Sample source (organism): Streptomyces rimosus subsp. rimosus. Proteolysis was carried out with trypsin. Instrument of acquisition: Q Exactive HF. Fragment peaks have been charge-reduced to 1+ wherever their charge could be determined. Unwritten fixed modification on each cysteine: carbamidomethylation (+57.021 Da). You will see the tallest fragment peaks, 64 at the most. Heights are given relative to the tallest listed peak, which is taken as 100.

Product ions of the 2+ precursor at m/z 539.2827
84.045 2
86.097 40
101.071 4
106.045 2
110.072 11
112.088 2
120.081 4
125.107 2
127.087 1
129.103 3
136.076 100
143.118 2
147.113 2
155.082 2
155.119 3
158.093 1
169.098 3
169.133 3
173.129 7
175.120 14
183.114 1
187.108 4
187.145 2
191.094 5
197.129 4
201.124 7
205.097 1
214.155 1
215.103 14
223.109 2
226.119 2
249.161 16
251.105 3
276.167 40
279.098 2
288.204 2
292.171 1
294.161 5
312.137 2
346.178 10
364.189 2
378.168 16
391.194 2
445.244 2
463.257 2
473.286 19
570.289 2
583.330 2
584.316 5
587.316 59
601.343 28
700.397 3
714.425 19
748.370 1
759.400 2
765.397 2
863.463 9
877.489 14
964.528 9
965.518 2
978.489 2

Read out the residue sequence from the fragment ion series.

Given a precursor m/z of 539.2827 and a charge of 2+, the neutral mass equals 1076.551 Da.

y ions: C-terminus first, starting mass water plus a proton (19.018):
y1 175.120: +156.102 = R
y2 276.167: +101.047 = T
y3 391.194: +115.027 = D
y5 587.316: +196.122 = a gap consistent with P + V
y6 700.397: +113.081 = L/I
y7 863.463: +163.066 = Y
y8 978.489: +115.026 = D
The last y ion falls 99.07 short of MH+, which corresponds to V

From the N-terminus, the b series, with one proton (1.007) as its origin:
b2 215.103: +214.096 = a gap consistent with D + V
b3 378.168: +163.065 = Y

Sequence with mass gaps: VDYL<196.122>DTR. Read L as L or I.

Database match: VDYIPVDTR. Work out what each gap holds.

PV accounts for the 196.122 gap (calc. 196.121).
Total: 1076.550 Da calculated, 1076.551 Da from the precursor.

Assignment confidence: secure
Peak assignments: L/I immonium (86.097) | R-NH3 immonium (112.088) | Y immonium (136.076) | y1-NH3 (158.093) | internal PV-CO (169.133) | y1 (175.120) | a2 (187.108) | internal PV (197.129) | b2 (215.103) | internal DY-CO (251.105) | y2 (276.167) | internal DY (279.098) | y5++ (294.161) | b3 (378.168) | y3 (391.194) | b5-H2O (570.289) | y5 (587.316) | y6 (700.397) | y7 (863.463) | y8 (978.489)